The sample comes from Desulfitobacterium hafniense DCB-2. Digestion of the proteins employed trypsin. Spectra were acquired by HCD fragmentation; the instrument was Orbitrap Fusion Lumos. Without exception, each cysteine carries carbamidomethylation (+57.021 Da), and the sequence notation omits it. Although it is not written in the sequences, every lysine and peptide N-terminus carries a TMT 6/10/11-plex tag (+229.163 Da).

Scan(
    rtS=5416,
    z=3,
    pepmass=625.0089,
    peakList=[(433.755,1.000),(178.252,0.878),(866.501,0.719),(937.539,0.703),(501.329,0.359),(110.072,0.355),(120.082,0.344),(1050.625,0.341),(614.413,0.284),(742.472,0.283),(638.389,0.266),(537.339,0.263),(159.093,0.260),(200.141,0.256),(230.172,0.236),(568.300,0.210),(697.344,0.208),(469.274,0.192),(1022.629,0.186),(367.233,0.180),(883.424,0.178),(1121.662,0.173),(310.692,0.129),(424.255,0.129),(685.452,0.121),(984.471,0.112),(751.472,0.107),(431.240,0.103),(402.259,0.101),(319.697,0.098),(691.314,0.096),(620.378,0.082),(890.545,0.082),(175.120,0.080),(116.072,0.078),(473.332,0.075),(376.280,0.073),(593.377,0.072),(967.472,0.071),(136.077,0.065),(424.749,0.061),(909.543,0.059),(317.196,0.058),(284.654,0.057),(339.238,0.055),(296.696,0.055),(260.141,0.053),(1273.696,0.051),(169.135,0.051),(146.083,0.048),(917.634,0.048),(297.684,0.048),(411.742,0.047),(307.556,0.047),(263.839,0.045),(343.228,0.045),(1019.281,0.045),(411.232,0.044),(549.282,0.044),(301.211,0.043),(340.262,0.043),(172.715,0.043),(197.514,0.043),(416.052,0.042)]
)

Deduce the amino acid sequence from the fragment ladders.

The precursor, m/z 625.0089 with charge state 3+, has neutral mass 1872.005 Da.

y ions read from the C-terminal end; the starting point is water plus a proton (19.018):
y1 175.120: +156.102 = R
y3 317.196: +142.076 = perhaps A + A
y4 431.240: +114.044 = N
y5 568.300: +137.060 = H
y6 697.344: +129.044 = E
y7 883.424: +186.080 = W
y8 984.471: +101.047 = T
Last y ion to MH+: 888.54 = a stretch that the mass alone does not identify

Stepping through the b ions from the N-terminus, beginning from a proton (1.007):
b1 301.211: +300.204 = A with the terminal +229.16
b2 402.259: +101.048 = T
b3 501.329: +99.070 = V
b4 614.413: +113.084 = L/I
b5 685.452: +71.039 = A
b6 742.472: +57.020 = G

b 742.472 plus y 984.471 differs from the neutral mass plus two protons by 147.08 = F

Result: ATVLAGFTWEHN[gap 142.076]R, incomplete where a mass is shown. Each L may be isoleucine.

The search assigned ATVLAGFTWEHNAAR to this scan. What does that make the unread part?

AA weighs 142.074, for the gap of 142.076.
Whole peptide: calculated 1871.985 Da, measured 1872.005.

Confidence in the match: confident, 99%
Peak assignments: y1 at 175.12 | y3 at 317.20 | y4 at 431.24 | y5 at 568.30 | y5^2+ at 284.65 | y6 at 697.34 | y7 at 883.42 | y8 at 984.47 | b1 at 301.21 | b2 at 402.26 | b3 at 501.33 | b4 at 614.41 | b5 at 685.45 | b6 at 742.47 | a3 at 473.33 | H immonium at 110.07 | F immonium at 120.08 | W immonium at 159.09 | intact tag at 230.17